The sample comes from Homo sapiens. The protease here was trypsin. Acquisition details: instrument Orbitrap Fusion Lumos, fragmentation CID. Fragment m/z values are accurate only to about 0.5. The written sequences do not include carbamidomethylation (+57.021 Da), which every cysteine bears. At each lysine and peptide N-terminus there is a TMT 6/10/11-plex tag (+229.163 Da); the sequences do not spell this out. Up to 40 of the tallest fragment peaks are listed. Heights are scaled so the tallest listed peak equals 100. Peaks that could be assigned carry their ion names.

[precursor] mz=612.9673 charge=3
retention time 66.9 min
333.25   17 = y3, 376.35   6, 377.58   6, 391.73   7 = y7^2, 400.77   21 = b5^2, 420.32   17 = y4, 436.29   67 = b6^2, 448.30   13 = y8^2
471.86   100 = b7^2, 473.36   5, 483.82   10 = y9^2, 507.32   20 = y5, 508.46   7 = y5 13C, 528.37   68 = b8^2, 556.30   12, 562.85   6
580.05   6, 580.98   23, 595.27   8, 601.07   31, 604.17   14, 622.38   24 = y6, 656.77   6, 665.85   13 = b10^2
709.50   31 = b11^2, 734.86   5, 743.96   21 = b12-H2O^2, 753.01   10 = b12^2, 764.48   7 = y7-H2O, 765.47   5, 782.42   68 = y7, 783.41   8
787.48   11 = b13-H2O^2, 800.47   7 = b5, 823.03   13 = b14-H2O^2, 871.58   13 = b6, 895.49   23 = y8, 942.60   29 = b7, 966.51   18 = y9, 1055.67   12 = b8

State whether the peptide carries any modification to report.
No, none.

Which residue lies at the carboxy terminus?
R (arginine).

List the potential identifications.
QGAQWAALCDSSSAR [very high, 99%]

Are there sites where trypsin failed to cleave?
The peptide contains none.

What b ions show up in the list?
b5, b6, b7, b8, b10, b11 and b12.

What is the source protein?
T-cell surface glycoprotein CD5 (CD5, P06127), residues 293 to 307.